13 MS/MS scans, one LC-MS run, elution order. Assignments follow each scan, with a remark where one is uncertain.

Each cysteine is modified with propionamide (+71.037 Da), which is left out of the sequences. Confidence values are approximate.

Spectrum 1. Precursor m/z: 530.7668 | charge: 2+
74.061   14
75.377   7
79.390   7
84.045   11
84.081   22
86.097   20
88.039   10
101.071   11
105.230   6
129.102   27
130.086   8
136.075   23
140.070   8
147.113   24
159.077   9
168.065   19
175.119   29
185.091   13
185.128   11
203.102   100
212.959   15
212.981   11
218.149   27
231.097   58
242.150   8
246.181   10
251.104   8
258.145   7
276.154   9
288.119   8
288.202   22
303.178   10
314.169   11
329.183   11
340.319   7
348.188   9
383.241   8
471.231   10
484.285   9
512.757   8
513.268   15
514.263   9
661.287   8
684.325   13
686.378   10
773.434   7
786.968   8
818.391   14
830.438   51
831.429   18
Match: TEGSTTTHVK
Match confidence: 0.99
Alternatives: none
Molecular formula: C43H73N13O18
Residues the ladder does not order: T1-E2
Marked peaks: {"147.113": "y1", "246.181": "y2", "383.241": "y3", "484.285": "y4", "686.378": "y6", "830.438": "y8", "231.097": "b2", "288.119": "b3", "129.102": "y1-H2O", "130.086": "y1-NH3", "471.231": "y9-H2O 2+", "74.061": "a1", "203.102": "a2", "84.045": "immonium E-H2O", "84.081": "immonium K-NH3"}

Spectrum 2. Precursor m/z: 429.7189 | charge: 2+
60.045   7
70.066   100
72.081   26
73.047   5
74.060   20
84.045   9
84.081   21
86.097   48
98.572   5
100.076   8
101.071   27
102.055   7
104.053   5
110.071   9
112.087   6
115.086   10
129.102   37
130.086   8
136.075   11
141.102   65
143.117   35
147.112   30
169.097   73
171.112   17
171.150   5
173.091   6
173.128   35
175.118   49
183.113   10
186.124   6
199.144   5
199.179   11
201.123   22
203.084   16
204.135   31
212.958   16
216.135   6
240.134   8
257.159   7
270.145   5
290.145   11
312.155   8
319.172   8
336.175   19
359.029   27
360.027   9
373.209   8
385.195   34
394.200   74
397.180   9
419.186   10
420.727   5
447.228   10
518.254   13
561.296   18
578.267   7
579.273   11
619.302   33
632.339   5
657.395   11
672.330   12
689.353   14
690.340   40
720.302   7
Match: APATVEDR
Match confidence: 0.99
Alternatives: none
Molecular formula: C35H59N11O14
Residues the ladder does not order: none
Marked peaks: {"175.118": "y1", "290.145": "y2", "419.186": "y3", "518.254": "y4", "619.302": "y5", "690.340": "y6", "394.200": "y7 2+", "169.097": "b2", "240.134": "b3", "672.330": "y6-H2O", "385.195": "y7-H2O 2+", "141.102": "a2", "173.091": "AT internal", "173.128": "TV-CO internal", "183.113": "TV-H2O internal", "201.123": "TV internal", "270.145": "PAT internal", "70.066": "immonium P", "72.081": "immonium V", "74.060": "immonium T", "84.045": "immonium E-H2O", "102.055": "immonium E", "112.087": "immonium R-NH3"}

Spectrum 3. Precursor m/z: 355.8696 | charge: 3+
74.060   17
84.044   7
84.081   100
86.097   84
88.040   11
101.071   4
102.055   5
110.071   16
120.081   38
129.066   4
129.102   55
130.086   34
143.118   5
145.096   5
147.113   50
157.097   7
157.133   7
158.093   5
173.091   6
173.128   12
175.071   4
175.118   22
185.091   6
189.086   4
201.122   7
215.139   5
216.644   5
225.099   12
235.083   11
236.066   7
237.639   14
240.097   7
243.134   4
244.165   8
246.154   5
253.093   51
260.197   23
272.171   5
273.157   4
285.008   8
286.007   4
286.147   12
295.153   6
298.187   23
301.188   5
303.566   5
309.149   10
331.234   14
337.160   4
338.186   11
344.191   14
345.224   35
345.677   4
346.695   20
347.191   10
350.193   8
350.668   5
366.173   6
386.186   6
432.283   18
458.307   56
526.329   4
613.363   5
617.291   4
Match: KKDFDTALK
Match confidence: 0.98
Alternatives: none
Molecular formula: C48H80N12O15
Residues the ladder does not order: D3-D5
Marked peaks: {"147.113": "y1", "74.060": "y1 2+", "260.197": "y2", "331.234": "y3", "432.283": "y4", "216.644": "y4 2+", "129.102": "b2 2+", "130.086": "y1-NH3", "617.291": "b5-NH3", "309.149": "b5-NH3 2+", "350.193": "parent-NH3 3+", "84.081": "immonium K-NH3", "86.097": "immonium L/I", "88.040": "immonium D", "120.081": "immonium F"}

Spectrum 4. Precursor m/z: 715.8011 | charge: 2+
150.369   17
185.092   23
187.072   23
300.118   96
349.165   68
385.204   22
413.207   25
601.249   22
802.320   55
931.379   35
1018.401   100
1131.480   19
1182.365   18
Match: (+42.01)-AADISESGGHDCR
Match confidence: 0.99
Alternatives: none
Molecular formula: C55H87N19O24S
Residues the ladder does not order: A1-A2, S7-G9, H10-D11, C12-R13
Marked peaks: {"349.165": "y2", "601.249": "y4", "802.320": "y7", "931.379": "y8", "1018.401": "y9", "1131.480": "y10", "185.092": "b2", "300.118": "b3", "413.207": "b4", "187.072": "AD internal"}

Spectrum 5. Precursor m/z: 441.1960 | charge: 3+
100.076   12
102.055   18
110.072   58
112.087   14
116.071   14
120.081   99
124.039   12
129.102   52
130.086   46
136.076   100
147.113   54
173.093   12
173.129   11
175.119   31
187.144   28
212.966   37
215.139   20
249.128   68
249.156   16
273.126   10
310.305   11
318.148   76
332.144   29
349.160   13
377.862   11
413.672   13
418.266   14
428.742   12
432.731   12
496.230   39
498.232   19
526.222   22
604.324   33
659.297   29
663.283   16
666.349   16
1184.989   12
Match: (-17.03)-QREEHYFCR
Match confidence: 0.99
Alternatives: none
Molecular formula: C57H80N18O17S
Residues the ladder does not order: Q1-E4
Marked peaks: {"175.119": "y1", "349.160": "y2", "496.230": "y3", "659.297": "y4", "526.222": "b4", "663.283": "b5", "332.144": "b5 2+", "413.672": "b6 2+", "102.055": "immonium E", "110.072": "immonium H", "112.087": "immonium R-NH3", "120.081": "immonium F", "136.076": "immonium Y"}

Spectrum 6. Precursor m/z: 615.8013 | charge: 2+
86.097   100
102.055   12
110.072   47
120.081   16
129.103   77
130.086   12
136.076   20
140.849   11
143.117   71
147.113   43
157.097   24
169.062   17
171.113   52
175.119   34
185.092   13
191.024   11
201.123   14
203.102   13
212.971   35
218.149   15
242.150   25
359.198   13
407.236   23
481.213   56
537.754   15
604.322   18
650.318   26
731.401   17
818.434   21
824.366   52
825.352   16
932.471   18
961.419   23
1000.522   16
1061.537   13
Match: GVLHCAMETAK
Match confidence: 0.99
Alternatives: none
Molecular formula: C51H87N15O16S2
Residues the ladder does not order: G1-V2, A6-T9
Marked peaks: {"147.113": "y1", "218.149": "y2", "650.318": "y6", "824.366": "y7", "961.419": "y8", "481.213": "y8 2+", "537.754": "y9 2+", "157.097": "b2", "407.236": "b4", "130.086": "y1-NH3", "201.123": "y2-NH3", "129.103": "a2", "86.097": "immonium L/I", "102.055": "immonium E", "110.072": "immonium H"}

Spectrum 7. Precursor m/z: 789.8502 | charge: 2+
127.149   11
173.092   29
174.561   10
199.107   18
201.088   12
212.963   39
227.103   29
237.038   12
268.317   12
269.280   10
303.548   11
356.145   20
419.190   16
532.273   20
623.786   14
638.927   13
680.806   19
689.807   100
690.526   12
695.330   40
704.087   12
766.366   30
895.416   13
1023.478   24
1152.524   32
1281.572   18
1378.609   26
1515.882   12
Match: AEPEEQEAYLRED
Match confidence: 0.99
Alternatives: none
Molecular formula: C66H99N17O28
Residues the ladder does not order: A1-E2, R11-D13
Marked peaks: {"419.190": "y3", "532.273": "y4", "695.330": "y5", "766.366": "y6", "895.416": "y7", "1023.478": "y8", "1152.524": "y9", "1281.572": "y10", "1378.609": "y11", "689.807": "y11 2+", "201.088": "b2", "680.806": "y11-H2O 2+", "173.092": "a2", "199.107": "EP-CO internal", "227.103": "EP internal", "356.145": "EPE internal"}

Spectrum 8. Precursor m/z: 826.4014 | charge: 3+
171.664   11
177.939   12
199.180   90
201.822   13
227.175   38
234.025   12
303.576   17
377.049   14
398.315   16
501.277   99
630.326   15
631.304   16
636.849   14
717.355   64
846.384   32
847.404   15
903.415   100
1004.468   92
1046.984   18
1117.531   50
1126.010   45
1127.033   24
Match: IISANGCKVDNSSLTGESEPQTR
Match confidence: 0.90
Alternatives: none
Molecular formula: C100H169N31O40S
Residues the ladder does not order: S3-A4, N5-S13, P20-R23
Marked peaks: {"501.277": "y4", "630.326": "y5", "717.355": "y6", "846.384": "y7", "903.415": "y8", "1004.468": "y9", "1117.531": "y10", "1046.984": "y19 2+", "1126.010": "y21 2+", "227.175": "b2", "199.180": "a2"}

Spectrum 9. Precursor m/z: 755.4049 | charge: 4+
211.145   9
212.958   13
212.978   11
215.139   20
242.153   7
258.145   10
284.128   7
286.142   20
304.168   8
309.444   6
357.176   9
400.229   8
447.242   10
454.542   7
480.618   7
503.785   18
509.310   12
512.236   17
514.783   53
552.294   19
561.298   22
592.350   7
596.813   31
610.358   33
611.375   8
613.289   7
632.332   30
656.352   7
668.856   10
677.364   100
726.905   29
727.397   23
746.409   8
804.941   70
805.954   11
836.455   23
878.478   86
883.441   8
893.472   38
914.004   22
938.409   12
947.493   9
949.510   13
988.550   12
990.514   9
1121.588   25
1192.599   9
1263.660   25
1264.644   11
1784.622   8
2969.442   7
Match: PLVQATPEGLDAAFVGVPLDIGTSNRPGAR
Match confidence: 0.50
Alternatives: LPVQATPEGLDAAFVGVPLDIGTSNRPGAR [0.25]
These differ by one swap of neighbours.
Marked peaks, taking the likeliest candidate: {"400.229": "y4", "514.783": "y10 2+", "677.364": "y13 2+", "726.905": "y14 2+", "804.941": "y16 2+", "878.478": "y17 2+", "914.004": "y18 2+", "949.510": "y19 2+", "211.145": "b2", "509.310": "b5", "610.358": "b6", "836.455": "b8", "893.472": "b9", "1121.588": "b11", "1192.599": "b12", "1263.660": "b13", "668.856": "y13-NH3 2+", "746.409": "y15-H2O 2+", "592.350": "b6-H2O", "988.550": "b10-H2O", "286.142": "GLD internal", "304.168": "FVG internal", "357.176": "GLDA internal", "512.236": "PEGLD internal"}

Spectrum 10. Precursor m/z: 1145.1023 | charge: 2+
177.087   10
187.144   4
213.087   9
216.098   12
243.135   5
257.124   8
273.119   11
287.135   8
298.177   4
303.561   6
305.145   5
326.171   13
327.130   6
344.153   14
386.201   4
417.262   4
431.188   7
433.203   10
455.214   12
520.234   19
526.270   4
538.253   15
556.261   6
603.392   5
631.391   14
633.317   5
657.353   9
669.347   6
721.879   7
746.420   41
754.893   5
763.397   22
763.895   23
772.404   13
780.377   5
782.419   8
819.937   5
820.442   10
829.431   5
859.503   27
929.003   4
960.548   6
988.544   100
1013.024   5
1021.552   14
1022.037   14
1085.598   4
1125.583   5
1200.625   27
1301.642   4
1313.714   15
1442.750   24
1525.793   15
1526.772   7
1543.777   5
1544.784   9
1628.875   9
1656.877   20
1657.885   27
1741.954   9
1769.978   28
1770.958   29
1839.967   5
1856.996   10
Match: RFLTIDIEPDIETLLSQGASA
Match confidence: 0.99
Alternatives: none
Molecular formula: C101H165N25O35
Residues the ladder does not order: R1-L3, T4-I5, S20-A21
Marked peaks: {"177.087": "y2", "305.145": "y4", "433.203": "y5", "520.234": "y6", "633.317": "y7", "417.262": "b3", "631.391": "b5", "746.420": "b6", "859.503": "b7", "988.544": "b8", "1085.598": "b9", "1200.625": "b10", "1313.714": "b11", "657.353": "b11 2+", "1442.750": "b12", "721.879": "b12 2+", "772.404": "b13 2+", "1656.877": "b14", "1769.978": "b15", "1856.996": "b16", "929.003": "b16 2+", "1021.552": "b18 2+", "287.135": "y4-H2O", "829.431": "y9-H2O", "1525.793": "b13-H2O", "1526.772": "b13-NH3", "763.397": "b13-H2O 2+", "763.895": "b13-NH3 2+", "819.937": "b14-H2O 2+", "1839.967": "b16-NH3", "1013.024": "b18-NH3 2+", "960.548": "a8", "213.087": "PD internal", "216.098": "SQ internal", "243.135": "IE internal", "257.124": "QGA internal", "273.119": "SQG internal", "326.171": "PDI internal", "386.201": "LSQG internal", "455.214": "DIEP internal", "556.261": "PDIET internal", "669.347": "PDIETL internal", "820.442": "b14-H2O 2+ M+1", "1657.885": "b14 M+1"}

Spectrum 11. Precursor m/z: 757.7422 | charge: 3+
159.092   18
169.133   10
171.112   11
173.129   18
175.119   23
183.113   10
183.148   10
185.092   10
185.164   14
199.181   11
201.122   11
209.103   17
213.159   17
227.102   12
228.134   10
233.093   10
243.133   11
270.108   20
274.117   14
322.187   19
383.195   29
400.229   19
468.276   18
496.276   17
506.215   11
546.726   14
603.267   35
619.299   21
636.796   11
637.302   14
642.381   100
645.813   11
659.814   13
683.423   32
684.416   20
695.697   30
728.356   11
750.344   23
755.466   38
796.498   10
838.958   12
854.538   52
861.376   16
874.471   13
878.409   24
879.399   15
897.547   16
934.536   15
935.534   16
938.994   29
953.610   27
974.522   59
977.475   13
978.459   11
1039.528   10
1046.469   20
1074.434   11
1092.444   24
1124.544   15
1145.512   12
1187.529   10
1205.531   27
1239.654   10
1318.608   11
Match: ENM(+15.99)TDKDIELLVVLPGDIIK
Match confidence: 0.90
Alternatives: none
Molecular formula: C100H171N23O34S
Residues the ladder does not order: E1-E9, P15-K20
Marked peaks: {"642.381": "y6", "755.466": "y7", "854.538": "y8", "953.610": "y9", "1092.444": "b9", "546.726": "b9 2+", "1205.531": "b10", "603.267": "b10 2+", "1318.608": "b11", "659.814": "b11 2+", "1074.434": "b9-H2O", "1187.529": "b10-H2O", "270.108": "PGD internal", "496.276": "PGDII internal"}
Apparently also in the isolation window: LQGM(+15.99)ENLEDVFVQMLDESR, 3+, precursor 757.02. Ions: y1 175.119, y5 619.299, y6 750.344, y8 977.475, y9 1124.544, b10 1145.512

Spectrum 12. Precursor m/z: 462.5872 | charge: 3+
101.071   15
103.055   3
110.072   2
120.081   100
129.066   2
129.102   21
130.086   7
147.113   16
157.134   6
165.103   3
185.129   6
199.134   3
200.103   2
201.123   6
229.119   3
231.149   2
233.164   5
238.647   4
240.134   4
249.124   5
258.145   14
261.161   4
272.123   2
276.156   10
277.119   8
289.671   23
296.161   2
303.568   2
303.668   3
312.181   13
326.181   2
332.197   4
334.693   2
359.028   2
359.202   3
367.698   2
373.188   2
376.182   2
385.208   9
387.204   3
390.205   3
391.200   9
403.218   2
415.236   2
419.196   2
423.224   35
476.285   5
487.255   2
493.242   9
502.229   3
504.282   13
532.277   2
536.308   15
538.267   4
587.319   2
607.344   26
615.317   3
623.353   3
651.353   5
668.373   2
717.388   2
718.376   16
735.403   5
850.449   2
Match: FKDIFQAIFEK
Match confidence: 0.99
Alternatives: none
Molecular formula: C68H100N14O17
Residues the ladder does not order: F1-D3
Marked peaks: {"147.113": "y1", "276.156": "y2", "423.224": "y3", "536.308": "y4", "607.344": "y5", "735.403": "y6", "391.200": "b3", "504.282": "b4", "651.353": "b5", "326.181": "b5 2+", "390.205": "b6 2+", "850.449": "b7", "129.102": "y1-H2O", "130.086": "y1-NH3", "258.145": "y2-H2O", "717.388": "y6-H2O", "718.376": "y6-NH3", "359.202": "y6-H2O 2+", "373.188": "b3-H2O", "487.255": "b4-NH3", "476.285": "a4", "623.353": "a5", "157.134": "AI-CO internal", "185.129": "AI internal", "200.103": "QA internal", "201.123": "DI-CO internal", "229.119": "DI internal", "233.164": "IF-CO internal", "249.124": "FE-CO internal", "261.161": "IF internal", "277.119": "FE internal", "332.197": "AIF internal", "101.071": "immonium Q", "120.081": "immonium F"}

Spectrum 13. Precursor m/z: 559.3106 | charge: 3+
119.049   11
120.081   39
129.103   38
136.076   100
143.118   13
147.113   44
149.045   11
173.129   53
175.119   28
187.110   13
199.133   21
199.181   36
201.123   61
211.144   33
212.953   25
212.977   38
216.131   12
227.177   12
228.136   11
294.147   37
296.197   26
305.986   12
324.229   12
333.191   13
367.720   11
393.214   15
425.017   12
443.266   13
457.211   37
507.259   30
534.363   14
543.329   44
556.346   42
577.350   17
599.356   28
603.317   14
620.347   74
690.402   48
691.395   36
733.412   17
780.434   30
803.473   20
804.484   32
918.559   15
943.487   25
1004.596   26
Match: IPIPLMDYILNVM(+15.99)K
Match confidence: 0.99
Alternatives: none
Molecular formula: C78H130N16O20S2
Residues the ladder does not order: I1-P2, P4-L5, M6-D7
Marked peaks: {"147.113": "y1", "294.147": "y2", "393.214": "y3", "507.259": "y4", "620.347": "y5", "211.144": "b2", "324.229": "b3", "534.363": "b5", "780.434": "b7", "943.487": "b8", "129.103": "y1-H2O", "556.346": "y5-CH4SO", "603.317": "y5-NH3", "457.211": "PLMD internal", "136.076": "immonium Y"}

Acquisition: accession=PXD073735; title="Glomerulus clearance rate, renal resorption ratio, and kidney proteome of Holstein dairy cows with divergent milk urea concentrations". Sample source (organism): Bos taurus. Sample conditions: strain: German Holstein; material: kidney cortex and medulla; medium: total mixed ration, 15% crude protein. Proteins were digested with trypsin. Analysis was carried out on Q Exactive HF.